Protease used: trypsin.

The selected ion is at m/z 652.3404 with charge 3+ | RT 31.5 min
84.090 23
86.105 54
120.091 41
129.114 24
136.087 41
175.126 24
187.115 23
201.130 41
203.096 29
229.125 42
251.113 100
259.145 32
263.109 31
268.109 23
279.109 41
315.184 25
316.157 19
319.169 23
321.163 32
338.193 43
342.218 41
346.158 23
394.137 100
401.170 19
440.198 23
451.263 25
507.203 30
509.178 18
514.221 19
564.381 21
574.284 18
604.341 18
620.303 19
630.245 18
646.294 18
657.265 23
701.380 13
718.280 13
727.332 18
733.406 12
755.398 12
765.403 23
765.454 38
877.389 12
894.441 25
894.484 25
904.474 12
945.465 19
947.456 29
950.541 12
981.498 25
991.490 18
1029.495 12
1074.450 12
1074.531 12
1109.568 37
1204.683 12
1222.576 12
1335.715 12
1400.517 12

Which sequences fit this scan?
1) DYDLLLIGASESNLLYR [0.99]

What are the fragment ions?
129.114 = imm R; 175.126 = y1; 251.113 = a2; 279.109 = b2; 321.163 = y2-NH3; 338.193 = y2; 394.137 = b3; 451.263 = y3; 507.203 = b4; 620.303 = b5; 733.406 = b6; 765.403 = y6; 894.484 = y7; 981.498 = y8; 1109.568 = y10; 1204.683 = y11-H2O; 1335.715 = y12

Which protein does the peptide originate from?
Universal stress protein HP_0031 (HP_0031, P64649, Helicobacter pylori), residues 100 to 116.

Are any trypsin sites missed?
None.

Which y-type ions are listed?
y1, y2, y3, y6, y7, y8, y10 and y12.

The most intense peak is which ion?
m/z 251.113 = a2; the first 2 residues (DY), charge 1+, minus CO.